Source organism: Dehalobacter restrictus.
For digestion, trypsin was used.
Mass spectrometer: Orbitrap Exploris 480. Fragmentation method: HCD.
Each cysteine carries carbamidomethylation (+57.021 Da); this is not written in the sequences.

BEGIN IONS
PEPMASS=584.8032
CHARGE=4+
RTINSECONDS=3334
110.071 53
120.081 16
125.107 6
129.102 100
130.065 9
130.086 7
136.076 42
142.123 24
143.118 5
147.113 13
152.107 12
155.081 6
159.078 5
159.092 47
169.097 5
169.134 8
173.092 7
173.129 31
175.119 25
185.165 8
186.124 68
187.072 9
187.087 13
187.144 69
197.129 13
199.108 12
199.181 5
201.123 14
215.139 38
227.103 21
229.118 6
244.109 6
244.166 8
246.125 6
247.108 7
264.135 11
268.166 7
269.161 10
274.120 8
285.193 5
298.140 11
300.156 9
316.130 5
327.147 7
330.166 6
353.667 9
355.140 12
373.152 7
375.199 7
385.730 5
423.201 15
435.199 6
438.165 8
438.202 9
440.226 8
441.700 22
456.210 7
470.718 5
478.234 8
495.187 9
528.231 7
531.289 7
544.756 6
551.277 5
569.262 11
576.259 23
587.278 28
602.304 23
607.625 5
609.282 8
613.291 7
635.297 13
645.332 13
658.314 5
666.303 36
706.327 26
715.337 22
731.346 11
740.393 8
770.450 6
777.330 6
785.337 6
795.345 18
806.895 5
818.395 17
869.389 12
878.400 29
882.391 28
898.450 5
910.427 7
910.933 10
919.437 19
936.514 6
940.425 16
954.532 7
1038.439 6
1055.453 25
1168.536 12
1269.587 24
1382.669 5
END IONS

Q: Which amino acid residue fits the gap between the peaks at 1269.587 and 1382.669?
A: That is a gap of 113.082, so it matches leucine or isoleucine (L/I) (residue mass 113.084).

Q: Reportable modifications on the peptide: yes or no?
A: Nope.

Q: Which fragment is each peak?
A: {"269.16": "y2 +HI", "440.23": "y4 +GN", "706.33": "y6 +HE", "353.67": "y6^2", "869.39": "y7 +Y", "435.20": "y7^2", "940.43": "y8 +A", "470.72": "y8^2", "1055.45": "y9 +D", "528.23": "y9^2", "1168.54": "y10 +L", "1269.59": "y11 +T", "635.30": "y11^2", "1382.67": "y12 +I", "919.44": "y17^2", "613.29": "y17^3", "215.14": "b2 +LT", "954.53": "b10", "423.20": "y4-NH3", "576.26": "y10-NH3^2", "910.43": "y17-H2O^2", "910.93": "y17-NH3^2", "197.13": "b2-H2O", "936.51": "b10-H2O", "187.14": "a2", "285.19": "internal-VGK", "298.14": "internal-PEA", "300.16": "internal-LDA", "330.17": "internal-TLD", "456.21": "internal-PEAGT", "110.07": "immonium H", "136.08": "immonium Y"}

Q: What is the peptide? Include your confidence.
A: LTVGKPEAGTITLDAYHEGNHI
Assignment confidence: secure

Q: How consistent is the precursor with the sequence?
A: The computed m/z is 584.8025; the error is therefore +1.2 ppm.

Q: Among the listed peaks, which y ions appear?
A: y2, y4, y6, y7, y8, y9, y10, y11, y12 and y17.